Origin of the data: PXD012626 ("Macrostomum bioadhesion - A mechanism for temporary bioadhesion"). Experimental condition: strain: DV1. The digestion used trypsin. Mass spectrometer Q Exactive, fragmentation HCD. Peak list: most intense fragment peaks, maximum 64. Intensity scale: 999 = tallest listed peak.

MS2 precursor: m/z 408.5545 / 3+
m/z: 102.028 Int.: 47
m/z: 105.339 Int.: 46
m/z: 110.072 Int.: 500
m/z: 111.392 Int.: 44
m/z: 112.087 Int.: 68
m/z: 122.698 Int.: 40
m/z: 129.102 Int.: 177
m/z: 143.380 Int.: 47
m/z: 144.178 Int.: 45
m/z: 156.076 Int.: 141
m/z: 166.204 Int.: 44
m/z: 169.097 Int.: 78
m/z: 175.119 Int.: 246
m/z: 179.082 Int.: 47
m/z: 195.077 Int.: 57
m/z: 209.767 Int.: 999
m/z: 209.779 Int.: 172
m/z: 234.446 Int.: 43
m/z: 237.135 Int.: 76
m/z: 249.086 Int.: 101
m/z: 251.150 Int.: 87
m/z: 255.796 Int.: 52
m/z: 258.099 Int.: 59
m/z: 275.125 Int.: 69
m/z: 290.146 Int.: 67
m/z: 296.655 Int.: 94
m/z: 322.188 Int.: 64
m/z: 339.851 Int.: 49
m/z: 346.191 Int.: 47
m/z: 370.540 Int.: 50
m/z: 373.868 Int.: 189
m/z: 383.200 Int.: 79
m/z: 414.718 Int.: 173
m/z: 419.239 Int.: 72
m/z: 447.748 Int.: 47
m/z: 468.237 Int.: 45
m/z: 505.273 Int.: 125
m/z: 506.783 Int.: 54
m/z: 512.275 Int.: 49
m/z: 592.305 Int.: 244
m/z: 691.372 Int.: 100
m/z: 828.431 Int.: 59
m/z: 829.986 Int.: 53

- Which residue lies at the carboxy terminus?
  Arginine (R).

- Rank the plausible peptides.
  {"NPALHVSSKDR": "99%"}

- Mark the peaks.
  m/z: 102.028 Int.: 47 [unknown]
m/z: 105.339 Int.: 46 [unknown]
m/z: 110.072 Int.: 500 [H immonium]
m/z: 111.392 Int.: 44 [unknown]
m/z: 112.087 Int.: 68 [R-NH3 immonium]
m/z: 122.698 Int.: 40 [unknown]
m/z: 129.102 Int.: 177 [unknown]
m/z: 143.380 Int.: 47 [unknown]
m/z: 144.178 Int.: 45 [unknown]
m/z: 156.076 Int.: 141 [unknown]
m/z: 166.204 Int.: 44 [unknown]
m/z: 169.097 Int.: 78 [unknown]
m/z: 175.119 Int.: 246 [y1]
m/z: 179.082 Int.: 47 [unknown]
m/z: 195.077 Int.: 57 [b2-NH3]
m/z: 209.767 Int.: 999 [unknown]
m/z: 209.779 Int.: 172 [unknown]
m/z: 234.446 Int.: 43 [unknown]
m/z: 237.135 Int.: 76 [unknown]
m/z: 249.086 Int.: 101 [unknown]
m/z: 251.150 Int.: 87 [unknown]
m/z: 255.796 Int.: 52 [unknown]
m/z: 258.099 Int.: 59 [unknown]
m/z: 275.125 Int.: 69 [unknown]
m/z: 290.146 Int.: 67 [y2]
m/z: 296.655 Int.: 94 [y5++]
m/z: 322.188 Int.: 64 [internal ALH]
m/z: 339.851 Int.: 49 [unknown]
m/z: 346.191 Int.: 47 [y6++]
m/z: 370.540 Int.: 50 [y10+++]
m/z: 373.868 Int.: 189 [unknown]
m/z: 383.200 Int.: 79 [unknown]
m/z: 414.718 Int.: 173 [y7++]
m/z: 419.239 Int.: 72 [internal PALH]
m/z: 447.748 Int.: 47 [unknown]
m/z: 468.237 Int.: 45 [unknown]
m/z: 505.273 Int.: 125 [y4]
m/z: 506.783 Int.: 54 [y9++]
m/z: 512.275 Int.: 49 [unknown]
m/z: 592.305 Int.: 244 [y5]
m/z: 691.372 Int.: 100 [y6]
m/z: 828.431 Int.: 59 [y7]
m/z: 829.986 Int.: 53 [unknown]